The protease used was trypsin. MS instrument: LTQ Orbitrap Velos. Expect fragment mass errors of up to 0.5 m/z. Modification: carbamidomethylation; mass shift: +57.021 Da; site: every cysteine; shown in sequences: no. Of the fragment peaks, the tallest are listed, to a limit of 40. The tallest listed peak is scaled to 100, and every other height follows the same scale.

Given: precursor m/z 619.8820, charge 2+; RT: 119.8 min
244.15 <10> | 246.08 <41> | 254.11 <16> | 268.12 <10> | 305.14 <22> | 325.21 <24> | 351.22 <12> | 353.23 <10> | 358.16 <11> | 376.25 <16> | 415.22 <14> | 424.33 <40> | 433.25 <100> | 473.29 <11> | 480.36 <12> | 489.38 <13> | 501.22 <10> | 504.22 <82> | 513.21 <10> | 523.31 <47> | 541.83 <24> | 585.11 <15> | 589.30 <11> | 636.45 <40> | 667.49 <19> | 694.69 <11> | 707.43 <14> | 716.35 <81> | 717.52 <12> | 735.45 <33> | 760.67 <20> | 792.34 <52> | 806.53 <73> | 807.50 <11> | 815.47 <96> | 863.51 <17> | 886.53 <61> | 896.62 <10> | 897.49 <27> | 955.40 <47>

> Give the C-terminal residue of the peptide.
Lysine, i.e. K.

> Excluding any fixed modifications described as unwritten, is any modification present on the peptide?
None to report.

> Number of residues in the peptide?
It contains 14 residues.

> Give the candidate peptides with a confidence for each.
VGPVAVLVAGASAK, probability 0.99

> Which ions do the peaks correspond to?
b3+ 254.11, y3+ 305.14, a4+ 325.21, b4+ 353.23, y4-H2O+ 358.16, y4+ 376.25, y5-H2O+ 415.22, b5+ 424.33, y5+ 433.25, y6+ 504.22, b6+ 523.31, y12++ 541.83, b7+ 636.45, a8+ 707.43, y8+ 716.35, y8+ 13C 717.52, b8+ 735.45, b9+ 806.53, b9+ 13C 807.50, y9+ 815.47, b10+ 863.51, y10+ 886.53

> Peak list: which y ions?
y3, y4, y5, y6, y8, y9, y10 and y12.

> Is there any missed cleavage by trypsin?
No site was missed.

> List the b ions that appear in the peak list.
b3, b4, b5, b6, b7, b8, b9 and b10.